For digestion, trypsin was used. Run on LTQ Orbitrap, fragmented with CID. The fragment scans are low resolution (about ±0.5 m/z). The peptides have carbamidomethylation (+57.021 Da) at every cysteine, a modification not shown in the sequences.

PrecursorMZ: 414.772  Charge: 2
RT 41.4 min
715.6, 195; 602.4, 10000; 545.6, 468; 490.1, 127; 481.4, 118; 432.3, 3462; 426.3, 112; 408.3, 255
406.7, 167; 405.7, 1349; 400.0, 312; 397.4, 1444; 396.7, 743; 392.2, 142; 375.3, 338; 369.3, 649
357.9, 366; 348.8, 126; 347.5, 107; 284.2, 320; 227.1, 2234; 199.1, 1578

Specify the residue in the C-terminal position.
Arginine, R.

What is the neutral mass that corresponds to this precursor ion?
Subtract 1.00728 from the m/z and multiply the result by 2: 827.529 Da.

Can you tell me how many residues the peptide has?
It contains 8 residues.

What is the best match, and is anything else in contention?
LLGIGSLR [confident, 99%]

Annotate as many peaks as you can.
| m/z | ion |
|---|---|
| 199.1 | a2 |
| 227.1 | b2 |
| 284.2 | b3 |
| 369.3 | a4 |
| 375.3 | y3 |
| 397.4 | b4 |
| 405.7 | precursor-H2O++ |
| 432.3 | y4 |
| 545.6 | y5 |
| 602.4 | y6 |